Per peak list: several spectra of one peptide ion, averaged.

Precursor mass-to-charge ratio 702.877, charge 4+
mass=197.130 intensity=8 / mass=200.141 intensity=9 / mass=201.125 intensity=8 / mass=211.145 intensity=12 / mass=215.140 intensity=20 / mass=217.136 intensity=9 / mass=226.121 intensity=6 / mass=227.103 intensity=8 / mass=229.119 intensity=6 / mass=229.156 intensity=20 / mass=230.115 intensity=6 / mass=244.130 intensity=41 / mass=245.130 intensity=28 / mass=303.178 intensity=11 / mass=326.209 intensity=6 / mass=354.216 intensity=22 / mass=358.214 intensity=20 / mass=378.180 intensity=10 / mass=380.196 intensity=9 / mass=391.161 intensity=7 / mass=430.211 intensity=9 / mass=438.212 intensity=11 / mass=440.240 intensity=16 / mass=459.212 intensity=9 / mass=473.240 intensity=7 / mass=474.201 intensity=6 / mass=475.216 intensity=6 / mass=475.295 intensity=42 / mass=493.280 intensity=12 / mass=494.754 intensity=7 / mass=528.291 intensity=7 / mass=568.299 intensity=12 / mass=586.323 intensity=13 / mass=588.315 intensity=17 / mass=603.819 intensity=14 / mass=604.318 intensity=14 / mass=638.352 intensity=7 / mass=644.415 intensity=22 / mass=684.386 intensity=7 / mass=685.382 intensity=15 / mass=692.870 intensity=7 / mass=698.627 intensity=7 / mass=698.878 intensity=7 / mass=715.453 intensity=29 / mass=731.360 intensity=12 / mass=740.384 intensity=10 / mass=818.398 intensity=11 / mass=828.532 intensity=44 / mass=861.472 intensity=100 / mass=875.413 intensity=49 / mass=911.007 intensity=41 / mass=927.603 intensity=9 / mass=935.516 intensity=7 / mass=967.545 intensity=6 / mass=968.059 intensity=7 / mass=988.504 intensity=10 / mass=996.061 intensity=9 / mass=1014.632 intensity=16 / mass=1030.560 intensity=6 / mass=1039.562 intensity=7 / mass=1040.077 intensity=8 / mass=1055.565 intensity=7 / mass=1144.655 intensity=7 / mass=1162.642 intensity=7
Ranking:
  IGENINIRRVAALEGDVLGSYQHGAR: probable, 90%
Bonds covered: 8 of 25
Order taken from the database: I1-D16, G24-R26
Explained peaks: [(303.178, "y3"), (438.212, "y8 2+"), (440.240, "y4"), (494.754, "y9 2+"), (568.299, "y5"), (698.627, "precursor-NH3 4+"), (698.878, "precursor-NH3 4+ iso1"), (731.360, "y6"), (818.398, "y7"), (861.472, "b16 2+"), (875.413, "y8"), (911.007, "b17 2+"), (967.545, "b18 2+"), (968.059, "b18 2+ iso1"), (988.504, "y9"), (996.061, "b19 2+"), (1030.560, "b20-H2O 2+"), (1039.562, "b20 2+"), (1040.077, "b20 2+ iso1")]

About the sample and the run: The sample analysed here came from Escherichia coli. Fragmentation = HCD.